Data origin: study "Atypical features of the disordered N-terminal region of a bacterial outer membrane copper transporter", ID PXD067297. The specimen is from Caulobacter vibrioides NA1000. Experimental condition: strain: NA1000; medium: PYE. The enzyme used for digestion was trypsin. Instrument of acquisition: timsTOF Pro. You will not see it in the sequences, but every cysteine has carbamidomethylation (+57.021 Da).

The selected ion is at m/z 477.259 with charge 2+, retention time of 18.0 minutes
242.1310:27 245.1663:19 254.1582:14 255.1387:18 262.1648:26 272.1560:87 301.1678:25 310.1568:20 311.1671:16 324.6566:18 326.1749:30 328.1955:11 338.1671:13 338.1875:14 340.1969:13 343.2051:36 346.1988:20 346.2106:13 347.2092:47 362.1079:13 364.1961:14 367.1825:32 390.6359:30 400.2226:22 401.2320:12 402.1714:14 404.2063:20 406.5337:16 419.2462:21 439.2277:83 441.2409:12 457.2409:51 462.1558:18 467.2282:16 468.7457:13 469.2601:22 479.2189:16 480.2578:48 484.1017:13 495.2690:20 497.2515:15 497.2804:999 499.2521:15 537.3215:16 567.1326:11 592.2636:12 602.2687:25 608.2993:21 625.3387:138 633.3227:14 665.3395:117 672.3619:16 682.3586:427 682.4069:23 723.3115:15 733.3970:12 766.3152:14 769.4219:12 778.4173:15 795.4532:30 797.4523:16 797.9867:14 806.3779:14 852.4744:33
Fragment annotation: y2-H2O 254.1582; b3 272.1560; b4-H2O 311.1671; y3 343.2051; y4 400.2226; b5-H2O 439.2277; b5 457.2409; p-NH3^2 468.7457; y5-NH3 480.2578; y5 497.2804; y6 625.3387; y7-NH3 665.3395; b8 682.3586; y8-NH3 778.4173; y8 795.4532; y9 852.4744
Peptide: TGLGQPGAPR [99%]
Calculated monoisotopic mass: 952.5090 Da
Bonds covered: 8 of 9
Protein: TonB-dependent receptor (CCNA_00210, A0A0H3C4Q2)
Observed mass: 952.503 Da
Termini: one end was not made by the enzyme
Residues the ladder does not order: P9-R10